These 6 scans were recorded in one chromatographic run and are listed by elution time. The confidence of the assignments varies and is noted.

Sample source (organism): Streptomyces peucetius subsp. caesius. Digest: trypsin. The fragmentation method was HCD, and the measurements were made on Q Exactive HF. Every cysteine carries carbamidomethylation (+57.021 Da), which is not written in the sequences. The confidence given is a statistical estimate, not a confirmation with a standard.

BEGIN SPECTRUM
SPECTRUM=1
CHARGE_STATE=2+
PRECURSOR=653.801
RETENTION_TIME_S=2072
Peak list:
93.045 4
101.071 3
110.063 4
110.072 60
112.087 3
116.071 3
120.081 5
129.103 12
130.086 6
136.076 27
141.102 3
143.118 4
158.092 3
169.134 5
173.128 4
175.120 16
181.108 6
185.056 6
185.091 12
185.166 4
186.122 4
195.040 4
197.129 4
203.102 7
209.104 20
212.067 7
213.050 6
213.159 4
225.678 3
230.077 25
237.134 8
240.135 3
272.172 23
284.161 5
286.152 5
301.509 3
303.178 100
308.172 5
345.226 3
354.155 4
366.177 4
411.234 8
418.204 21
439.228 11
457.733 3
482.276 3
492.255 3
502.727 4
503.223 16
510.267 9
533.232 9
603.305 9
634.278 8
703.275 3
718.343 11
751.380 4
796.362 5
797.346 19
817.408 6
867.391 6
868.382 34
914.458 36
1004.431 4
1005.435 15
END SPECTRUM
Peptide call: DNYPVDEELGR
Confidence: near certain
Mods: none; Elemental formula: C55H83N15O22; Backbone bonds with an ion: 7 of 10; Organism: Streptomyces peucetius; Precursor neutral mass: 1305.587 Da
Explained peaks:
y(8) 914.458
Imm-Y 136.076
b(2) 230.077
y(1) 175.120
y(6) 718.343
y(5) 603.305
b(2)-H2O 212.067
b(2)-NH3 213.050
y(7) 817.408
y(1)-NH3 158.092
y(8)^2 457.733
Imm-R-NH3 112.087
y(3) 345.226

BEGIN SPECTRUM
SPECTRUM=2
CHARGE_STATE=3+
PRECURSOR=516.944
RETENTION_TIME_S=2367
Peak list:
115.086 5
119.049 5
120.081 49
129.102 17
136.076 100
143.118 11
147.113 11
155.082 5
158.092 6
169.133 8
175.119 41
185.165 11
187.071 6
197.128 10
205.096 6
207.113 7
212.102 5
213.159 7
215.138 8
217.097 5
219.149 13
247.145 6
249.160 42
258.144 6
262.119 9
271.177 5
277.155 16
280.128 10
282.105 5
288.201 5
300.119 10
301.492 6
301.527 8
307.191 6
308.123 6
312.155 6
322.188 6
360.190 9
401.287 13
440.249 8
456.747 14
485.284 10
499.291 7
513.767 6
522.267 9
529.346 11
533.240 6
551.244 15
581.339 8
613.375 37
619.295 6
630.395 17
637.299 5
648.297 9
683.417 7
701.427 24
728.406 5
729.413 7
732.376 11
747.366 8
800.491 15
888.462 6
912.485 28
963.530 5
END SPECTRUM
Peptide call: YLVFNPSDPNVRK
Confidence: very likely
Mods: none; Elemental formula: C71H109N19O20; Backbone bonds with an ion: 6 of 12; Precursor neutral mass: 1547.810 Da
Explained peaks:
Imm-Y 136.076
Imm-F 120.081
a(2) 249.160
y(5) 613.375
y(8) 912.485
y(1)-H2O 129.102
b(2) 277.155
y(8)^2 456.747
internal VF-CO 219.149
internal LV-CO 185.165
y(1) 147.113
internal PSD 300.119
internal FN 262.119
internal LV 213.159
y(4)-NH3 499.291
internal VF 247.145
y(5)^2 307.191
y(9)^2 513.767
y(6) 728.406
internal PSD-H2O 282.105
internal NP 212.102

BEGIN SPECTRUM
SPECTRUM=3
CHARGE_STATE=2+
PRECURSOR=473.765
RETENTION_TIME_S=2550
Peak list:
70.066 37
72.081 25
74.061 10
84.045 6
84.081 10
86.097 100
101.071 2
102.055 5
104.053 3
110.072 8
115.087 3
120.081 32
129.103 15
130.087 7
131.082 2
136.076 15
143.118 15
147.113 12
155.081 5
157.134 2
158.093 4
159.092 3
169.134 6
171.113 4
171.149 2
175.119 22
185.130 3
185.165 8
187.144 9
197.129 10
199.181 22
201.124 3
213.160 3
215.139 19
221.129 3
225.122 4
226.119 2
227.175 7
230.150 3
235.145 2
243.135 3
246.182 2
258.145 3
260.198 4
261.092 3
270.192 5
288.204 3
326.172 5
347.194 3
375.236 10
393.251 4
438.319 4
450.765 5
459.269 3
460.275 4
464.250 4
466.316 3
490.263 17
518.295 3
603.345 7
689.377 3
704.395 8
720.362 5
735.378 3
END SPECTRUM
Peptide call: ELTLDSLR
Confidence: very likely
Mods: none; Elemental formula: C40H71N11O15; Backbone bonds with an ion: 6 of 7; Precursor neutral mass: 945.515 Da
Explained peaks:
Imm-L/I 86.097
y(1) 175.119
a(2) 215.139
y(4) 490.263
Imm-T 74.061
y(3) 375.236
y(6) 704.395
y(5) 603.345
Imm-E-H2O 84.045
b(3)-H2O 326.172
y(2)-H2O 270.192
a(1) 102.055
y(1)-NH3 158.093
b(2)-H2O 225.122
b(2) 243.135
y(2) 288.204

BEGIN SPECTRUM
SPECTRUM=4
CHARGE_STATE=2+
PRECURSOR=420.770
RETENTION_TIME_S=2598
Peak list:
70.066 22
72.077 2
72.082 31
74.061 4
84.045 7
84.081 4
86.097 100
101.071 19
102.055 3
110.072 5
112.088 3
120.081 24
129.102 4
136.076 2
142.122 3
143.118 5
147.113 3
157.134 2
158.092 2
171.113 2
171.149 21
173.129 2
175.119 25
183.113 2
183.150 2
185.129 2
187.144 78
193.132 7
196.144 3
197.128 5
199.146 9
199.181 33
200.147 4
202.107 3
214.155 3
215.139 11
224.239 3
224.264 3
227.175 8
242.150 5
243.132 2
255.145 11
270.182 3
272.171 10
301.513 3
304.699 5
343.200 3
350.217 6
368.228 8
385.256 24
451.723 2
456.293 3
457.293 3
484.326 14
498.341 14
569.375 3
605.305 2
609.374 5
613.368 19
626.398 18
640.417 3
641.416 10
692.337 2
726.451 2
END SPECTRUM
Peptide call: TLQLPLR
Confidence: toss-up
Precursor neutral mass: 839.525 Da
Explained peaks:
Imm-L/I 86.097
a(2) 187.144
y(1) 175.119
y(3) 385.256
Imm-P 70.066
Imm-Q 101.071
y(5) 626.398
y(4) 498.341
b(2) 215.139
y(3)-NH3 368.228
Imm-Q-NH3 84.045
b(2)-H2O 197.128
y(5)-NH3 609.374
internal LQ 242.150
a(1) 74.061
internal LQ-CO 214.155
Imm-R-NH3 112.088
b(3) 343.200
y(1)-NH3 158.092
Further peaks fit a co-eluting peptide: VVALALPR [z=2] - b(2) 199.146, b(3) 270.182, y(2) 272.171, y(4) 456.293, y(5) 569.375, y(6) 640.417

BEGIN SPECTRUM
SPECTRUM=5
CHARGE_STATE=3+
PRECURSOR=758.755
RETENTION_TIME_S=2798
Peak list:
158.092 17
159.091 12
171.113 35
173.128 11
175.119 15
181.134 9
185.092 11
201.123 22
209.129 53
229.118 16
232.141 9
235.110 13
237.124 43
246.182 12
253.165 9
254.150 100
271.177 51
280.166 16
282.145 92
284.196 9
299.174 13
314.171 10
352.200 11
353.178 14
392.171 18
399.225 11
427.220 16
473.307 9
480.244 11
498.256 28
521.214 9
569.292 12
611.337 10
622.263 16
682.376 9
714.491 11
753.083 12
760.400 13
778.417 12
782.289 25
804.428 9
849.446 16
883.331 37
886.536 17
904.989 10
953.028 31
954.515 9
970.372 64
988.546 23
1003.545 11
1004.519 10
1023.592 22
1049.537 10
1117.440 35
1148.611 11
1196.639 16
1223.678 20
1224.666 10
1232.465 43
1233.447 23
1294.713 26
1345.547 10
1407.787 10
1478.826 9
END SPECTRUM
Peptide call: none found
Precursor neutral mass: 2273.243 Da

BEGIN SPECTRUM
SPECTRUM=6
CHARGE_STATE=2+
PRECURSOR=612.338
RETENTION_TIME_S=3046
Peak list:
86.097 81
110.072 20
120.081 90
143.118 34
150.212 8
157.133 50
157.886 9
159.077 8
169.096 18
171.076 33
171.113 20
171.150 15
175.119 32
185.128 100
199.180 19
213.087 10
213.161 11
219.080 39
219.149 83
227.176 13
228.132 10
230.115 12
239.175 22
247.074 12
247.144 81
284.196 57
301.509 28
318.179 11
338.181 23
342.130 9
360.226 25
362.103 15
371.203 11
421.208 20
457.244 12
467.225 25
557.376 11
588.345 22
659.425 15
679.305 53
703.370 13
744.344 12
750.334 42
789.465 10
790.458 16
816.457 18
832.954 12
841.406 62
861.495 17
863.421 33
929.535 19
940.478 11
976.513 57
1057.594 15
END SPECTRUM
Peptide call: ALVVPATDYFK
Confidence: likely
Precursor neutral mass: 1222.661 Da
Explained peaks:
b(2) 185.128
Imm-F 120.081
Imm-L/I 86.097
y(7) 841.406
b(3) 284.196
a(2) 157.133
y(7)^2 421.208
y(3) 457.244
y(8) 940.478